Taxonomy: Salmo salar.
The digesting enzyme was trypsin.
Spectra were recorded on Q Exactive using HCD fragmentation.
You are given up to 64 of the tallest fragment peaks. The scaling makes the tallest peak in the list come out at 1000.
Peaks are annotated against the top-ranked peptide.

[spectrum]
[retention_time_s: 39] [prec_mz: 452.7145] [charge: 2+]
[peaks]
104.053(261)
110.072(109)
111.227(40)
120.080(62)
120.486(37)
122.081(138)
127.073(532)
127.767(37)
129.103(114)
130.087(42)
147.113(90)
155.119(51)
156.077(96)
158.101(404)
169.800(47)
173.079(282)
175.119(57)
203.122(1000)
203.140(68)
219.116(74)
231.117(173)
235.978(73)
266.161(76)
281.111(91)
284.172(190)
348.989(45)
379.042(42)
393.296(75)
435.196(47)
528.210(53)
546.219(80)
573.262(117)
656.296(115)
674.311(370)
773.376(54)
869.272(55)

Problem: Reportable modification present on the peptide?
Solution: No, there is none to report.

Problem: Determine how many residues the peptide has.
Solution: Length: 8 residues.

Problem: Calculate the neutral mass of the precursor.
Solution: A neutral mass of 903.414 Da follows from (m/z − 1.00728) × 2.

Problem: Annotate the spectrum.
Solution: 147.113 y1 | 284.172 y2 | 573.262 y5 | 674.311 y6 | 773.376 y7 | 231.117 b2 | 129.103 y1-H2O | 130.087 y1-NH3 | 266.161 y2-H2O | 656.296 y6-H2O | 203.122 a2 | 104.053 M immonium | 110.072 H immonium

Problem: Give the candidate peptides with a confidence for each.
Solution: MVTSSDHK (confidence 0.99)

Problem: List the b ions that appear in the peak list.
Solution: b2.

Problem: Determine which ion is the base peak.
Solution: m/z: 203.122 | Ion: a2 | Description: the first 2 residues (MV), charge 1+, minus CO

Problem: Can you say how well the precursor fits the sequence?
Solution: The m/z should be 452.7133 in theory, so the error is +2.7 ppm.